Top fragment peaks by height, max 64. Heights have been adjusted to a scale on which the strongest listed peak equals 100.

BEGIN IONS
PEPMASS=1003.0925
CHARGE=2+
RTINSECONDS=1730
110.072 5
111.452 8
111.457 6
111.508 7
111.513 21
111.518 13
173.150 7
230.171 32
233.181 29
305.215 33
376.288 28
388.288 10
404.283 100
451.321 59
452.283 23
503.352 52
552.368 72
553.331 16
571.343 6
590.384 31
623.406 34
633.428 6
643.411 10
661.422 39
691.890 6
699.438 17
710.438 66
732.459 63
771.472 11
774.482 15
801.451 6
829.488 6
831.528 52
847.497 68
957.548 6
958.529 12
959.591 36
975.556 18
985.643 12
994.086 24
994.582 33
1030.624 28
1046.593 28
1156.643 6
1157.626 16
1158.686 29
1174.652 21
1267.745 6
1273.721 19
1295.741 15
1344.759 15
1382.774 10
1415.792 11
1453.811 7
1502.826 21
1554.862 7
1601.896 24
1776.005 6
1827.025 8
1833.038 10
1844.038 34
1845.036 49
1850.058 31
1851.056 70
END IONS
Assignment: [TMTpro]-VVSAAVQAQHSATK[TMTpro]
Confidence: very strong
Close rivals: -
Modifications: a TMTpro tag on the N-terminus and a TMTpro tag on K14
Error: +4.6 ppm
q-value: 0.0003
Measured neutral mass: 2004.170 Da
Order not shown by the fragments: none
Ion assignments:
404.28	b1
552.37	y2
847.50	y5
710.44	y4
732.46	b5
451.32	y1
503.35	b2
831.53	b6
661.42	b4
959.59	b7
623.41	y3
994.58	parent-NH3++
305.22	tag ion
590.38	b3
1158.69	b9
1046.59	y7
1030.62	b8
376.29	a1
994.09	parent-H2O++
1601.90	y13
1502.83	y12
1174.65	y8
1273.72	y9
975.56	y6
1157.63	y8-NH3
1295.74	b10
1344.76	y10
958.53	y6-NH3
1415.79	y11
643.41	b4-H2O
1382.77	b11
1453.81	b12
1554.86	b13
691.89	b11++
1267.75	a10
1156.64	y8-H2O
633.43	a4
829.49	y5-H2O
801.45	y13++
957.55	y6-H2O
110.07	H immonium

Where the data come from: The sample is from Homo sapiens. The proteins underwent trypsin digestion. Spectra were recorded on Q Exactive HF using HCD fragmentation.